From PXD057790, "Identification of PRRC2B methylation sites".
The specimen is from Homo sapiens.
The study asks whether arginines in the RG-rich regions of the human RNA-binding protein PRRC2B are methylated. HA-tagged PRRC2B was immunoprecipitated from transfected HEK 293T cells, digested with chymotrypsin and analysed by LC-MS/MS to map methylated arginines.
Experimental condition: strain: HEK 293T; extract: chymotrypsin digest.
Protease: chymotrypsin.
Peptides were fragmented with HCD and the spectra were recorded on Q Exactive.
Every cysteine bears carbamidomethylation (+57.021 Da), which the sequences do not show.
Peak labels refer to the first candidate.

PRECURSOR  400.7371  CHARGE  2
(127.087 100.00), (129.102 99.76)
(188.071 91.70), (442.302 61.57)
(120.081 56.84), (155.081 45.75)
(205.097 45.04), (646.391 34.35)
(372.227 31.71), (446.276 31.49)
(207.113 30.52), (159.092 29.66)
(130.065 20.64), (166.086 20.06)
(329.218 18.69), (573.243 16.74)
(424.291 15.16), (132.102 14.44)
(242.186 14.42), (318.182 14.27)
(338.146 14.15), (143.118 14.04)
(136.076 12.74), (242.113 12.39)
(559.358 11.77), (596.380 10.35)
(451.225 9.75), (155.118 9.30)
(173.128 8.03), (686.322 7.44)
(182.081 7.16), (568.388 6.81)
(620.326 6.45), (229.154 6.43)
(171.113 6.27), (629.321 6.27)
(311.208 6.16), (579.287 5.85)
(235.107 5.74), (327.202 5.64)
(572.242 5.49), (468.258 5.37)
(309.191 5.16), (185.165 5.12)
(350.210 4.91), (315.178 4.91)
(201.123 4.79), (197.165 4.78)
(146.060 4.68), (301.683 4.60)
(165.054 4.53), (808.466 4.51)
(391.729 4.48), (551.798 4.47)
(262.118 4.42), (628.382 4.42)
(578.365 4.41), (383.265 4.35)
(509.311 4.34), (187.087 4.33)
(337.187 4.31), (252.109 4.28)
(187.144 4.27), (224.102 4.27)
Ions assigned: 127.087 is a2; 155.081 is b2; 159.092 is imm(W); 187.087 is y1-H2O; 205.097 is y1; 224.102 is b3-H2O; 242.113 is b3; 311.208 is internal-SIK-H2O; 318.182 is y2; 329.218 is internal-SIK; 337.187 is b4-H2O; 372.227 is y6^2; 391.729 is p-H2O^2; 442.302 is internal-SIKI; 446.276 is y3; 559.358 is y4; 578.365 is b6-H2O; 596.380 is b6; 628.382 is y5-H2O; 646.391 is y5
Likeliest peptide: GPSIKIW
P(correct): 0.99
Modifications: none
Formula: C39H61N9O9
Calculated monoisotopic mass: 799.4592 Da
Precursor error: +0.5 ppm
Explained intensity: 45%
Bond coverage: 6 of 6
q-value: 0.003
Protein: Small ribosomal subunit protein RACK1 (RACK1, P63244)
Order taken from the database: none